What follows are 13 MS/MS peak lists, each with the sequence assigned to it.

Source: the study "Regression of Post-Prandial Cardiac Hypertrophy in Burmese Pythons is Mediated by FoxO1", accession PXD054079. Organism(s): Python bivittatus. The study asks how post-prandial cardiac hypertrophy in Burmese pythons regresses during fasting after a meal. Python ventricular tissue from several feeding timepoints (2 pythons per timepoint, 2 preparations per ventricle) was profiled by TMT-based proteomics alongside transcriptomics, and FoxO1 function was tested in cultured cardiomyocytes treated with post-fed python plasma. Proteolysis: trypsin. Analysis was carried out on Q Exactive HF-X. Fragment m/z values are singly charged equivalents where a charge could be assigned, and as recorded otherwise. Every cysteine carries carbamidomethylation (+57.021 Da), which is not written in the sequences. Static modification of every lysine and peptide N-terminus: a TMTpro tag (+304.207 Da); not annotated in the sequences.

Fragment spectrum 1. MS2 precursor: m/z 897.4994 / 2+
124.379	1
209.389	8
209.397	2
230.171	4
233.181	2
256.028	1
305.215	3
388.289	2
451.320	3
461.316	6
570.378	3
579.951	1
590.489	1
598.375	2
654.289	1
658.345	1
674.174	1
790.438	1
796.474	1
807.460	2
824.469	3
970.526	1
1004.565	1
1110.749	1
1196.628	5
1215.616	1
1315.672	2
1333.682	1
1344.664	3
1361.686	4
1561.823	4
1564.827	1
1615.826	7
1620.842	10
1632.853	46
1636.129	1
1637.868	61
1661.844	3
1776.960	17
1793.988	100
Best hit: RHPEYNNQK
Certainty: 0.90
Mass error: +0.7 ppm
Share of listed intensity explained: 42%
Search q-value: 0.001
Peak assignments:
124.379	1	?
209.389	8	?
209.397	2	?
230.171	4	?
233.181	2	?
256.028	1	?
305.215	3	cleaved tag
388.289	2	?
451.320	3	y1
461.316	6	b1
570.378	3	a2
579.951	1	?
590.489	1	?
598.375	2	b2
654.289	1	?
658.345	1	y8-H2O++
674.174	1	?
790.438	1	y4-NH3
796.474	1	a4
807.460	2	y4
824.469	3	b4
970.526	1	y5
1004.565	1	?
1110.749	1	?
1196.628	5	y7
1215.616	1	b7
1315.672	2	y8-H2O
1333.682	1	y8
1344.664	3	?
1361.686	4	?
1561.823	4	?
1564.827	1	?
1615.826	7	?
1620.842	10	?
1632.853	46	?
1636.129	1	?
1637.868	61	?
1661.844	3	?
1776.960	17	?
1793.988	100	precursor

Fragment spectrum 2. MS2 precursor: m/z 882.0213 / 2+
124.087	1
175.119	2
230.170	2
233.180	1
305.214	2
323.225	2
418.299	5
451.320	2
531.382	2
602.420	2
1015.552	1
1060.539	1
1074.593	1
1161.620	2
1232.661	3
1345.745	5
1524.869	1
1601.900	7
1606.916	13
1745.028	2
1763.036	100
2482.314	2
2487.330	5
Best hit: LLASSLGTNNTVLR
Certainty: 0.90
Mass error: +0.4 ppm
Share of listed intensity explained: 75%
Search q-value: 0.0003
Peak assignments:
124.087	1	?
175.119	2	y1
230.170	2	?
233.180	1	?
305.214	2	cleaved tag
323.225	2	?
418.299	5	b1
451.320	2	?
531.382	2	b2
602.420	2	b3
1015.552	1	?
1060.539	1	?
1074.593	1	y10
1161.620	2	y11
1232.661	3	y12
1345.745	5	y13
1524.869	1	?
1601.900	7	?
1606.916	13	?
1745.028	2	?
1763.036	100	precursor
2482.314	2	?
2487.330	5	?

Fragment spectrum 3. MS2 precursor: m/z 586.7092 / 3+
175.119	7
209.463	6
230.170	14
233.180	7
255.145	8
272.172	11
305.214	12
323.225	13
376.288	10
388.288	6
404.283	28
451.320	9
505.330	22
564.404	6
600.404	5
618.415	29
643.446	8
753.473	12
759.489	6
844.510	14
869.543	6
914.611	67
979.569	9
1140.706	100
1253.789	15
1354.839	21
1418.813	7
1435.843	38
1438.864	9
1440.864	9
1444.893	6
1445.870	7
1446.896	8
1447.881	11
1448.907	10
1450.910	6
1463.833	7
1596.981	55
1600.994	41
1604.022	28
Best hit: VTLPEPIKPR
Certainty: 0.99
Mass error: -0.2 ppm
Share of listed intensity explained: 52%
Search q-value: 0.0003
Peak assignments:
175.119	7	y1
209.463	6	?
230.170	14	?
233.180	7	?
255.145	8	y2-NH3
272.172	11	y2
305.214	12	cleaved tag
323.225	13	?
376.288	10	a1
388.288	6	?
404.283	28	b1
451.320	9	?
505.330	22	b2
564.404	6	?
600.404	5	b3-H2O
618.415	29	b3
643.446	8	internal PIK
753.473	12	?
759.489	6	?
844.510	14	b5
869.543	6	internal PEPIK
914.611	67	y5
979.569	9	?
1140.706	100	y7
1253.789	15	y8
1354.839	21	y9
1418.813	7	?
1435.843	38	?
1438.864	9	?
1440.864	9	?
1444.893	6	?
1445.870	7	?
1446.896	8	?
1447.881	11	?
1448.907	10	?
1450.910	6	?
1463.833	7	?
1596.981	55	?
1600.994	41	?
1604.022	28	?

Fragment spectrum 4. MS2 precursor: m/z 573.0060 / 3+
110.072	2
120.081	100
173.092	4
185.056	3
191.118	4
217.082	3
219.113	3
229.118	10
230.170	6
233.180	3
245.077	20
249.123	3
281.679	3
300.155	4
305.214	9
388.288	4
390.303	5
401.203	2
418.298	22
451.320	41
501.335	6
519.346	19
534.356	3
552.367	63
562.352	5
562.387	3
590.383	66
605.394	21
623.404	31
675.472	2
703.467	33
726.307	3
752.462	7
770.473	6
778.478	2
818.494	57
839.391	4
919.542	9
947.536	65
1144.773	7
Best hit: ITALDEFATK
Certainty: 0.99
Mass error: +0.4 ppm
Share of listed intensity explained: 93%
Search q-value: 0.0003
Peak assignments:
110.072	2	?
120.081	100	imm F
173.092	4	internal TA
185.056	3	?
191.118	4	internal FA-CO
217.082	3	internal DE-CO
219.113	3	internal FA
229.118	10	internal LD
230.170	6	?
233.180	3	?
245.077	20	internal DE
249.123	3	?
281.679	3	?
300.155	4	internal ALD
305.214	9	cleaved tag
388.288	4	?
390.303	5	a1
401.203	2	internal TALD
418.298	22	b1
451.320	41	y1
501.335	6	b2-H2O
519.346	19	b2
534.356	3	y2-H2O
552.367	63	y2
562.352	5	?
562.387	3	a3
590.383	66	b3
605.394	21	y3-H2O
623.404	31	y3
675.472	2	a4
703.467	33	b4
726.307	3	?
752.462	7	y4-H2O
770.473	6	y4
778.478	2	?
818.494	57	b5
839.391	4	?
919.542	9	a6
947.536	65	b6
1144.773	7	?

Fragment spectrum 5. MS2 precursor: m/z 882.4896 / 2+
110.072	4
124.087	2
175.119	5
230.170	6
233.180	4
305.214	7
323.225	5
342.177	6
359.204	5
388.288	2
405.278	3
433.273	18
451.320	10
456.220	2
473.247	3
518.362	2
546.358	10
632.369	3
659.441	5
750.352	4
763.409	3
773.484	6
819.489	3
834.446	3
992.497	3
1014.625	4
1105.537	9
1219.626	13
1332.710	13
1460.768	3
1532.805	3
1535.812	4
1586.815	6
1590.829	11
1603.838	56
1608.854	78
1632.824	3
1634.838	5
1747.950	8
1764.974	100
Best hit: QILNLQYNNPSR
Certainty: 0.99
Mass error: -0.2 ppm
Share of listed intensity explained: 20%
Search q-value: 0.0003
Peak assignments:
110.072	4	?
124.087	2	?
175.119	5	y1
230.170	6	?
233.180	4	?
305.214	7	cleaved tag
323.225	5	?
342.177	6	y3-NH3
359.204	5	y3
388.288	2	?
405.278	3	a1
433.273	18	b1
451.320	10	?
456.220	2	y4-NH3
473.247	3	y4
518.362	2	a2
546.358	10	b2
632.369	3	?
659.441	5	b3
750.352	4	y6
763.409	3	?
773.484	6	b4
819.489	3	?
834.446	3	?
992.497	3	?
1014.625	4	b6
1105.537	9	y9
1219.626	13	?
1332.710	13	?
1460.768	3	?
1532.805	3	?
1535.812	4	?
1586.815	6	?
1590.829	11	?
1603.838	56	?
1608.854	78	?
1632.824	3	?
1634.838	5	?
1747.950	8	?
1764.974	100	?

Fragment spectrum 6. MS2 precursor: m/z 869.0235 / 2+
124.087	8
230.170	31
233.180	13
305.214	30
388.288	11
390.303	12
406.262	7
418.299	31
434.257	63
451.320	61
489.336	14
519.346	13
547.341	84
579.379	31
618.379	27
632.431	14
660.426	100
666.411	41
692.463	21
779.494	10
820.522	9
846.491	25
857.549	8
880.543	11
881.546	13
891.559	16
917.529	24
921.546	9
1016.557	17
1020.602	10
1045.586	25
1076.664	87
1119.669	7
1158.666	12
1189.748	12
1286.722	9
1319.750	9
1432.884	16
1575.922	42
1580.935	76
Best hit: LAEVEAQLQK
Certainty: 0.99
Mass error: -0.3 ppm
Share of listed intensity explained: 35%
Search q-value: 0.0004
Peak assignments:
124.087	8	?
230.170	31	?
233.180	13	?
305.214	30	cleaved tag
388.288	11	?
390.303	12	a1
406.262	7	?
418.299	31	b1
434.257	63	?
451.320	61	y1
489.336	14	b2
519.346	13	?
547.341	84	?
579.379	31	y2
618.379	27	b3
632.431	14	?
660.426	100	?
666.411	41	?
692.463	21	y3
779.494	10	?
820.522	9	y4
846.491	25	b5
857.549	8	?
880.543	11	?
881.546	13	?
891.559	16	y5
917.529	24	b6
921.546	9	?
1016.557	17	?
1020.602	10	y6
1045.586	25	b7
1076.664	87	?
1119.669	7	y7
1158.666	12	b8
1189.748	12	?
1286.722	9	b9
1319.750	9	y9
1432.884	16	?
1575.922	42	?
1580.935	76	?

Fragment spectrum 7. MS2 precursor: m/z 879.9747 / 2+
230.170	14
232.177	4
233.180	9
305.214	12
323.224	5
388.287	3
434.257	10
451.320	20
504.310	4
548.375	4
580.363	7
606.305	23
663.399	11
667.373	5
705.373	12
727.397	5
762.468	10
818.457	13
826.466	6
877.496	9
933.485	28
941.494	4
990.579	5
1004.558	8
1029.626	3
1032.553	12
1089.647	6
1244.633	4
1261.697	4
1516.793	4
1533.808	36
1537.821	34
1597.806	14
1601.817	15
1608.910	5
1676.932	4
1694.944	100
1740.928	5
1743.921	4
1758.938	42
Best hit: EGDVIDVM[+15.9949]EK
Certainty: 0.99
Mass error: -1.0 ppm
Share of listed intensity explained: 48%
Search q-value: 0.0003
Peak assignments:
230.170	14	?
232.177	4	?
233.180	9	?
305.214	12	cleaved tag
323.224	5	?
388.287	3	?
434.257	10	b1
451.320	20	y1
504.310	4	?
548.375	4	?
580.363	7	y2
606.305	23	b3
663.399	11	y3-CH4SO
667.373	5	?
705.373	12	b4
727.397	5	y3
762.468	10	y4-CH4SO
818.457	13	b5
826.466	6	y4
877.496	9	y5-CH4SO
933.485	28	b6
941.494	4	y5
990.579	5	y6-CH4SO
1004.558	8	a7
1029.626	3	?
1032.553	12	b7
1089.647	6	y7-CH4SO
1244.633	4	b9-CH4SO
1261.697	4	y9-CH4SO
1516.793	4	?
1533.808	36	?
1537.821	34	?
1597.806	14	?
1601.817	15	?
1608.910	5	?
1676.932	4	?
1694.944	100	?
1740.928	5	?
1743.921	4	?
1758.938	42	precursor

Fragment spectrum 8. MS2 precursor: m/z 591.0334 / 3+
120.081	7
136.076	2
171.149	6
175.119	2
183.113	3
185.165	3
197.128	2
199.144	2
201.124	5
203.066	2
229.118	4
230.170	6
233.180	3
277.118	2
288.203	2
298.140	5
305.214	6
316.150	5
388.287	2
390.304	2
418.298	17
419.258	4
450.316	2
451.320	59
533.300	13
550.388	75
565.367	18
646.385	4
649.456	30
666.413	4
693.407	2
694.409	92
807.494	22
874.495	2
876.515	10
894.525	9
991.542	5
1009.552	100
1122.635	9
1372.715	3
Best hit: LFEISDIVVK
Certainty: 0.99
Mass error: -0.3 ppm
Share of listed intensity explained: 91%
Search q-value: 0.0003
Peak assignments:
120.081	7	imm F
136.076	2	?
171.149	6	internal VV-CO
175.119	2	?
183.113	3	internal IS-H2O
185.165	3	?
197.128	2	?
199.144	2	internal VV
201.124	5	internal IS
203.066	2	internal SD
229.118	4	internal DI
230.170	6	?
233.180	3	?
277.118	2	internal FE
288.203	2	?
298.140	5	internal ISD-H2O
305.214	6	cleaved tag
316.150	5	internal ISD
388.287	2	?
390.304	2	a1
418.298	17	b1
419.258	4	?
450.316	2	?
451.320	59	y1
533.300	13	?
550.388	75	y2
565.367	18	b2
646.385	4	?
649.456	30	y3
666.413	4	a3
693.407	2	?
694.409	92	b3
807.494	22	b4
874.495	2	?
876.515	10	b5-H2O
894.525	9	b5
991.542	5	b6-H2O
1009.552	100	b6
1122.635	9	b7
1372.715	3	?

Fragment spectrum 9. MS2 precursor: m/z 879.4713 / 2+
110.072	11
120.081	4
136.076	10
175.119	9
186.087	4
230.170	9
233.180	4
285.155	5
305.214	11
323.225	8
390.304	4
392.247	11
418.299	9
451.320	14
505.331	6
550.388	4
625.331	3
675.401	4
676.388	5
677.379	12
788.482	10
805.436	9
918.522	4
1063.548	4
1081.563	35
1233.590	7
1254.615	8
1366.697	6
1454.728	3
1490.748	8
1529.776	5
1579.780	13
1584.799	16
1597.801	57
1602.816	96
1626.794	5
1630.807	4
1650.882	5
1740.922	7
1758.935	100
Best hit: SLGDQLSQYLSSR
Certainty: 0.99
Mass error: +0.0 ppm
Share of listed intensity explained: 22%
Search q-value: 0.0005
Peak assignments:
110.072	11	?
120.081	4	?
136.076	10	imm Y
175.119	9	y1
186.087	4	?
230.170	9	?
233.180	4	?
285.155	5	?
305.214	11	cleaved tag
323.225	8	?
390.304	4	?
392.247	11	b1
418.299	9	?
451.320	14	?
505.331	6	b2
550.388	4	?
625.331	3	y5
675.401	4	?
676.388	5	?
677.379	12	b4
788.482	10	?
805.436	9	b5
918.522	4	b6
1063.548	4	y9-H2O
1081.563	35	y9
1233.590	7	?
1254.615	8	?
1366.697	6	y12
1454.728	3	?
1490.748	8	?
1529.776	5	?
1579.780	13	?
1584.799	16	?
1597.801	57	?
1602.816	96	?
1626.794	5	?
1630.807	4	?
1650.882	5	?
1740.922	7	?
1758.935	100	?

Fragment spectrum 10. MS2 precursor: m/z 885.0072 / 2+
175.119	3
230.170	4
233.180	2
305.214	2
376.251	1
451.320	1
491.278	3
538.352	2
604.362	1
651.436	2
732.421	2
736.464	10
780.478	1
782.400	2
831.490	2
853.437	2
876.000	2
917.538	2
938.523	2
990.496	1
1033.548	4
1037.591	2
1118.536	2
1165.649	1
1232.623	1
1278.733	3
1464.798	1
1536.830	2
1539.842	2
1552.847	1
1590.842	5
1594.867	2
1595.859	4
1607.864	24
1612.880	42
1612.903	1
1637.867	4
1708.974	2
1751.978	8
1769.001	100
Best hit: GELQVSDKER
Certainty: 0.90
Mass error: +1.3 ppm
Share of listed intensity explained: 53%
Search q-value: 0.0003
Peak assignments:
175.119	3	y1
230.170	4	?
233.180	2	?
305.214	2	cleaved tag
376.251	1	?
451.320	1	?
491.278	3	b2
538.352	2	?
604.362	1	b3
651.436	2	?
732.421	2	b4
736.464	10	y3
780.478	1	?
782.400	2	?
831.490	2	b5
853.437	2	?
876.000	2	precursor-H2O++
917.538	2	?
938.523	2	y5
990.496	1	?
1033.548	4	b7
1037.591	2	y6
1118.536	2	?
1165.649	1	y7
1232.623	1	?
1278.733	3	y8
1464.798	1	?
1536.830	2	?
1539.842	2	?
1552.847	1	?
1590.842	5	?
1594.867	2	?
1595.859	4	?
1607.864	24	?
1612.880	42	?
1612.903	1	?
1637.867	4	?
1708.974	2	?
1751.978	8	?
1769.001	100	precursor

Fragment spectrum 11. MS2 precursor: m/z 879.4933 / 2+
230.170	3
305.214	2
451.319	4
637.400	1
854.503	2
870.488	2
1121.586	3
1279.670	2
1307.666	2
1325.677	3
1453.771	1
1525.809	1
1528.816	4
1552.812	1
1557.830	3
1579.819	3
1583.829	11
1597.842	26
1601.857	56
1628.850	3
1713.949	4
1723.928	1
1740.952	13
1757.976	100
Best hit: RETSQTNWK
Certainty: 0.90
Mass error: +0.2 ppm
Share of listed intensity explained: 46%
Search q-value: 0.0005
Peak assignments:
230.170	3	?
305.214	2	cleaved tag
451.319	4	y1
637.400	1	y2
854.503	2	?
870.488	2	precursor-H2O++
1121.586	3	b7
1279.670	2	y8-H2O
1307.666	2	b8
1325.677	3	?
1453.771	1	?
1525.809	1	?
1528.816	4	?
1552.812	1	?
1557.830	3	?
1579.819	3	?
1583.829	11	?
1597.842	26	?
1601.857	56	?
1628.850	3	?
1713.949	4	?
1723.928	1	?
1740.952	13	?
1757.976	100	precursor

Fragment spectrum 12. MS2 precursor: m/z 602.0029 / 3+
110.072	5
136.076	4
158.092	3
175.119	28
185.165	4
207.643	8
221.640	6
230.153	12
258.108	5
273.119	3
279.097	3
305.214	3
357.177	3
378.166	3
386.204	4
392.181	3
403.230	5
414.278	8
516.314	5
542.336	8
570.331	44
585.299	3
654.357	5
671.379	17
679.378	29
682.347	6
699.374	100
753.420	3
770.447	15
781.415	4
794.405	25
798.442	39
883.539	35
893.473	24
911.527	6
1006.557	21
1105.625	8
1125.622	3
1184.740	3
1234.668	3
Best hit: HQEVLVDYILDR
Certainty: 0.99
Mass error: +1.0 ppm
Share of listed intensity explained: 86%
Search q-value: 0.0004
Peak assignments:
110.072	5	imm H
136.076	4	imm Y
158.092	3	y1-NH3
175.119	28	y1
185.165	4	?
207.643	8	?
221.640	6	b1++
230.153	12	?
258.108	5	internal QE
273.119	3	y2-NH3
279.097	3	internal DY
305.214	3	cleaved tag
357.177	3	internal QEV
378.166	3	internal VDY
386.204	4	y3-NH3
392.181	3	internal DYI
403.230	5	y3
414.278	8	a1
516.314	5	y4
542.336	8	a2
570.331	44	b2
585.299	3	?
654.357	5	?
671.379	17	a3
679.378	29	y5
682.347	6	b3-NH3
699.374	100	b3
753.420	3	?
770.447	15	a4
781.415	4	b4-NH3
794.405	25	y6
798.442	39	b4
883.539	35	?
893.473	24	y7
911.527	6	b5
1006.557	21	y8
1105.625	8	y9
1125.622	3	b7
1184.740	3	?
1234.668	3	y10

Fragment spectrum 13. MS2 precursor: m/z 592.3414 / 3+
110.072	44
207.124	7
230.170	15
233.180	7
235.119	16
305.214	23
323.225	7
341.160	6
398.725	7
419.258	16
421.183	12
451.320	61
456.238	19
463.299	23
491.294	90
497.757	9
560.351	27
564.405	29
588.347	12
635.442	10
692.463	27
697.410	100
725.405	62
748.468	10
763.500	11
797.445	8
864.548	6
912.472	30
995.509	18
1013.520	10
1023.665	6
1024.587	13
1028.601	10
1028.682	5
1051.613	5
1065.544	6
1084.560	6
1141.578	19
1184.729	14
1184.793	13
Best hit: WPHADTAGAIK
Certainty: 0.99
Mass error: +0.0 ppm
Share of listed intensity explained: 73%
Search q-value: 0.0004
Peak assignments:
110.072	44	imm H
207.124	7	internal PH-CO
230.170	15	?
233.180	7	?
235.119	16	internal PH
305.214	23	cleaved tag
323.225	7	?
341.160	6	?
398.725	7	b4++
419.258	16	?
421.183	12	internal PHAD
451.320	61	y1
456.238	19	b5++
463.299	23	a1
491.294	90	b1
497.757	9	b6-H2O++
560.351	27	a2
564.405	29	y2
588.347	12	b2
635.442	10	y3
692.463	27	y4
697.410	100	a3
725.405	62	b3
748.468	10	?
763.500	11	y5
797.445	8	?
864.548	6	y6
912.472	30	?
995.509	18	?
1013.520	10	?
1023.665	6	?
1024.587	13	?
1028.601	10	?
1028.682	5	?
1051.613	5	?
1065.544	6	b7-H2O
1084.560	6	?
1141.578	19	?
1184.729	14	?
1184.793	13	?